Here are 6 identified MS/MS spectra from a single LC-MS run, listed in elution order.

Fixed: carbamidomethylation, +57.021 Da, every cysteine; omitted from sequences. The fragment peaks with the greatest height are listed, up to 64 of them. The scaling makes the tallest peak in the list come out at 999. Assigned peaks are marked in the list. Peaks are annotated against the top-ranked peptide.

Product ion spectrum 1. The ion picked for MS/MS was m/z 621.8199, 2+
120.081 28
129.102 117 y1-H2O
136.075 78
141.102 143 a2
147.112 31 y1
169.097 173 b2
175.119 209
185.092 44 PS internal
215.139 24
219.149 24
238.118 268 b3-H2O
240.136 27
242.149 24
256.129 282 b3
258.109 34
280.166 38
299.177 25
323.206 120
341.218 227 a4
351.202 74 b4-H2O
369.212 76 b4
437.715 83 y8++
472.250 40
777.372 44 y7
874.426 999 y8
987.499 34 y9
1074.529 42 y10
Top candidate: APSLPNTSEAQK
Match confidence: strong, 90%
Not ruled out: n/a
Elemental formula: C52H87N15O20
Bonds covered: 5 of 11
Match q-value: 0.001
Order not shown by the fragments: A1-P2, N6-Q11

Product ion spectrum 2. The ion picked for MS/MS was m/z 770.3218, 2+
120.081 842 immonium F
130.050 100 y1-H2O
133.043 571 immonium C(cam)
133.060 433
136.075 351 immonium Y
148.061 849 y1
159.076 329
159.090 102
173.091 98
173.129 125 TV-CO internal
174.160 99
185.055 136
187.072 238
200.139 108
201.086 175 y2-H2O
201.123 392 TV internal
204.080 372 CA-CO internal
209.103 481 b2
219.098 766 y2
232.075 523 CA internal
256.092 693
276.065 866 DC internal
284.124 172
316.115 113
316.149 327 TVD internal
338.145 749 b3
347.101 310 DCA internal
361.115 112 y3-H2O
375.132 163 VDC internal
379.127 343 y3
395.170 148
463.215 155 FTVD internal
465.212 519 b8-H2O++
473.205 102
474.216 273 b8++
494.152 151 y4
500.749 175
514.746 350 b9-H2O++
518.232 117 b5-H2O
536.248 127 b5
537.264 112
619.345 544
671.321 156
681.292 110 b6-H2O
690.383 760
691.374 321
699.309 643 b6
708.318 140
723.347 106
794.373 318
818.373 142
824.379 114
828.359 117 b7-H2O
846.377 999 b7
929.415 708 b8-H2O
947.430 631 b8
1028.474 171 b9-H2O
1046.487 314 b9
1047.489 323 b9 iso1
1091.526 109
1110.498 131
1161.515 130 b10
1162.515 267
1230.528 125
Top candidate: AHEPTYFTVDCAE
Match confidence: very strong, 99%
Not ruled out: n/a
Elemental formula: C67H94N16O24S
Bonds covered: 10 of 12
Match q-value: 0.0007
Order not shown by the fragments: A1-H2, P4-T5

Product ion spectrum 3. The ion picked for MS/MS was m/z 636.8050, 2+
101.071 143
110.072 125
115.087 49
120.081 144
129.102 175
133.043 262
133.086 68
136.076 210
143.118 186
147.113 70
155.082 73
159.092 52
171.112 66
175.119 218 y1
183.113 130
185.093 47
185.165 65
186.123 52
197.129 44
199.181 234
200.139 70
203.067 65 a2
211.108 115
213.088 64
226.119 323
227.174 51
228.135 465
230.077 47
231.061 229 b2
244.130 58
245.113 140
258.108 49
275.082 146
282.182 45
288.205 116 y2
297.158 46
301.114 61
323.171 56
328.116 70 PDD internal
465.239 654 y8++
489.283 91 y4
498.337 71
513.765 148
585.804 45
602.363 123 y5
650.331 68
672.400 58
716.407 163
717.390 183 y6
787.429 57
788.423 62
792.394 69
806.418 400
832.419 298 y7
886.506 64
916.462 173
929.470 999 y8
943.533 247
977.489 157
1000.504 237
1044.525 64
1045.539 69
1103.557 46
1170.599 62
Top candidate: DDIPDDLNSIR
Match confidence: very strong, 99%
Not ruled out: n/a
Elemental formula: C52H85N15O22
Bonds covered: 8 of 10
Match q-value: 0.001
Order not shown by the fragments: N8-S9

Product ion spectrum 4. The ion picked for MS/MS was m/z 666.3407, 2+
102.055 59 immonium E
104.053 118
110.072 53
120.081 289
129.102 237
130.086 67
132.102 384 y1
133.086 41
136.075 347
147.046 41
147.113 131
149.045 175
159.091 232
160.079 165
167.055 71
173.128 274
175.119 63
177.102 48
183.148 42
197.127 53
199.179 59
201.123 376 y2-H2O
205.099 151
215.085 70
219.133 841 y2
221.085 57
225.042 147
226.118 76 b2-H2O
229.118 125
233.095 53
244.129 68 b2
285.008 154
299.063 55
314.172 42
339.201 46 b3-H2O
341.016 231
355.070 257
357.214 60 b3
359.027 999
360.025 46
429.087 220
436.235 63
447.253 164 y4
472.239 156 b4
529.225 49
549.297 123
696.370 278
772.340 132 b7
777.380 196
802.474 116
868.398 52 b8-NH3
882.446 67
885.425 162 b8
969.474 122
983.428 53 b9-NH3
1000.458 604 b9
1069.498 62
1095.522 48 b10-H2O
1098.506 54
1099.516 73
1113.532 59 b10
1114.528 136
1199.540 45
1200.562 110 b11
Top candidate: DKLDGNELDLSL
Match confidence: very strong, 99%
Not ruled out: n/a
Elemental formula: C56H94N14O23
Bonds covered: 8 of 11
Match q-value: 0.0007
Order not shown by the fragments: D1-K2, G5-E7

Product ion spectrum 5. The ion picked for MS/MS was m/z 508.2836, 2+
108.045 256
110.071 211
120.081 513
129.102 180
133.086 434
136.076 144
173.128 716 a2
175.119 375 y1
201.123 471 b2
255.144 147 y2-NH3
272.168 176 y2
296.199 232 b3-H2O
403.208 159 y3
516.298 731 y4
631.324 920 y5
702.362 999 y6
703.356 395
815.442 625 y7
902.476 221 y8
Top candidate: LSLADLMPR
Match confidence: very strong, 99%
Not ruled out: n/a
Elemental formula: C44H78N12O13S
Bonds covered: 8 of 8
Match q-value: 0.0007
Order not shown by the fragments: none

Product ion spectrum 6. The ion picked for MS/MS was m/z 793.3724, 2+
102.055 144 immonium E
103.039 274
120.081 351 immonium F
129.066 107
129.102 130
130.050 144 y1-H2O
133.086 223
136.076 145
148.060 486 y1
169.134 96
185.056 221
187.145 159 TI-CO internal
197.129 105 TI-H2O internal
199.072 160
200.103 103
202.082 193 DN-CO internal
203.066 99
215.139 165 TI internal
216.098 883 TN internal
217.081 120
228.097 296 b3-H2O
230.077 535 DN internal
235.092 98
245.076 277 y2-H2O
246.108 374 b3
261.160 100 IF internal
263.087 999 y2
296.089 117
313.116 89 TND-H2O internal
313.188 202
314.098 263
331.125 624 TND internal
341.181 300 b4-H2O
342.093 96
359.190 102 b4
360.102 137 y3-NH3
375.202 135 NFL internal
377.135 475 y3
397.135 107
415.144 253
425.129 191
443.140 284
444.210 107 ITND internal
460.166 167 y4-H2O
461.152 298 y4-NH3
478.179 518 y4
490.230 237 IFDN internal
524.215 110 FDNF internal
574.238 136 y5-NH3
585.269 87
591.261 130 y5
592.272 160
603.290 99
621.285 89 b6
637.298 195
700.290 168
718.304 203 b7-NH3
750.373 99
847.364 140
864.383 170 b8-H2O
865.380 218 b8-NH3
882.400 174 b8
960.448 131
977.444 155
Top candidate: SGTIFDNFLITNDE
Match confidence: very strong, 99%
Not ruled out: n/a
Elemental formula: C70H104N16O26
Bonds covered: 9 of 13
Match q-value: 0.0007
Order not shown by the fragments: S1-T3, F5-D6, N7-F8

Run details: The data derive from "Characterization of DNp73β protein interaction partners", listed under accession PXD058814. The sample is from Homo sapiens. Co-IP eluted from Sepharose beads in SDS/DTT; reduction, alkylation, SP3 bead clean-up and overnight trypsin digestion; peptides separated on Ultimate 3000 nanoLC and analysed by data-dependent acquisition on Q Exactive instruments. Sample details: strain: Saos-2; material: cells; genotype: adenoviral overexpression of DNp73beta; extract: co-immunoprecipitate. Digested with trypsin. Fragment spectra were generated by HCD and measured on Q Exactive HF.